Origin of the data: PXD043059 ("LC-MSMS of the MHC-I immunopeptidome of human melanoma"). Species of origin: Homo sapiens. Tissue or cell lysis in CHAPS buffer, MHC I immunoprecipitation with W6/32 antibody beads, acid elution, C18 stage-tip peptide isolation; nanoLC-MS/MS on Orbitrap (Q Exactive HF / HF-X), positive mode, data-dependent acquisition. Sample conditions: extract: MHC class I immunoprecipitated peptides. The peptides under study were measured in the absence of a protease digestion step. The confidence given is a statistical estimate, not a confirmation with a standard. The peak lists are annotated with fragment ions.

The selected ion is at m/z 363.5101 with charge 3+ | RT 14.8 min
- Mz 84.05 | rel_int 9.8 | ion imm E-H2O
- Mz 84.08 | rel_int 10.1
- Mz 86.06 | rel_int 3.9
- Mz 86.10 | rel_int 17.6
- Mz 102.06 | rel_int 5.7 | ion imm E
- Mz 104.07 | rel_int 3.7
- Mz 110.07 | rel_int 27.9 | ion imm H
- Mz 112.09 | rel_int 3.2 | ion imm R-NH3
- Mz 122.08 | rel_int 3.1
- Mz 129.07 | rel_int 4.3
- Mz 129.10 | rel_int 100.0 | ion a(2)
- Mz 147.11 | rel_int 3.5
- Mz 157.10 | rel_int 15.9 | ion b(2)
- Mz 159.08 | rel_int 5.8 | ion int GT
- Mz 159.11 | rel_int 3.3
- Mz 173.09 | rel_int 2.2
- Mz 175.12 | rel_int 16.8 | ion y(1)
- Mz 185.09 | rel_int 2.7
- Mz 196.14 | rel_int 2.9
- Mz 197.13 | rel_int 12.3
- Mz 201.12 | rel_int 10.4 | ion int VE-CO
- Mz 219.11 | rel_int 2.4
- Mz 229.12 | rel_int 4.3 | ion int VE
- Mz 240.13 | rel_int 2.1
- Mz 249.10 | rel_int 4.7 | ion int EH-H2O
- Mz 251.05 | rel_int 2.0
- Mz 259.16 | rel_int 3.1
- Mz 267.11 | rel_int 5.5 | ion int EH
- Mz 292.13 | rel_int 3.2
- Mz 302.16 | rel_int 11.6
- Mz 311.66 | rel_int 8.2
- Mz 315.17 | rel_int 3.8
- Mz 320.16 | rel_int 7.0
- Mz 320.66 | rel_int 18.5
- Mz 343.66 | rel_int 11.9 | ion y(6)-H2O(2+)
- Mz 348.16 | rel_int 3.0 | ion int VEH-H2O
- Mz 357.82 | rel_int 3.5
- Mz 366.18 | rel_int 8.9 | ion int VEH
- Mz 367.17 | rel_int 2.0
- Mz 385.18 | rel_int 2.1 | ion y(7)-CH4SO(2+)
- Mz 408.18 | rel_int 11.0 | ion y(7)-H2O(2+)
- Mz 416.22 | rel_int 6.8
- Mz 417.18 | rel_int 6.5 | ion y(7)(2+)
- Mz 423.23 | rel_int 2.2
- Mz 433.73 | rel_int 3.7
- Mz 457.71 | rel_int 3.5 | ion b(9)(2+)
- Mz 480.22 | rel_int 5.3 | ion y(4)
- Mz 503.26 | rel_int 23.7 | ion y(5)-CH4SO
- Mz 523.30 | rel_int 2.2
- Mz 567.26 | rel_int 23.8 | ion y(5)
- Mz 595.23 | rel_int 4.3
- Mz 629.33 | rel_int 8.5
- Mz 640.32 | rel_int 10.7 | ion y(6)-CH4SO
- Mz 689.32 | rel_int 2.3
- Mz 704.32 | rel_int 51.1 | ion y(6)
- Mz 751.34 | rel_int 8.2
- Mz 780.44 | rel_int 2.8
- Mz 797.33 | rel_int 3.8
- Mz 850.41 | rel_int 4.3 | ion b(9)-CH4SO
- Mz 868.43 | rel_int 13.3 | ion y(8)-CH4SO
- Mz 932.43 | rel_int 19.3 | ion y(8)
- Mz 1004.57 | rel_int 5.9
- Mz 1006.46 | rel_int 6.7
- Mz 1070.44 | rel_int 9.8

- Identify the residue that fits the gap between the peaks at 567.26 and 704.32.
  It works out to 137.06, which fits histidine (H) (residue mass 137.06).

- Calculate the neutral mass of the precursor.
  The expression (m/z − 1.00728) × 3 evaluates to 1087.508 Da.

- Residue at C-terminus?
  Arginine, i.e. R.

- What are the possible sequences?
  GVVEHSGTM[+15.9949]R [confident]

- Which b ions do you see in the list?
  b2 and b9.

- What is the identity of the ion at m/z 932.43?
  Assignment for m/z 932.43: y(8), i.e. the last 8 residues (VEHSGTMR), charge 1+.

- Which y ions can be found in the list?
  y1, y4, y5, y6, y7 and y8.

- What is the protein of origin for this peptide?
  Ubiquitin carboxyl-terminal hydrolase 16 (USP16, Q9Y5T5), residues 746 to 755.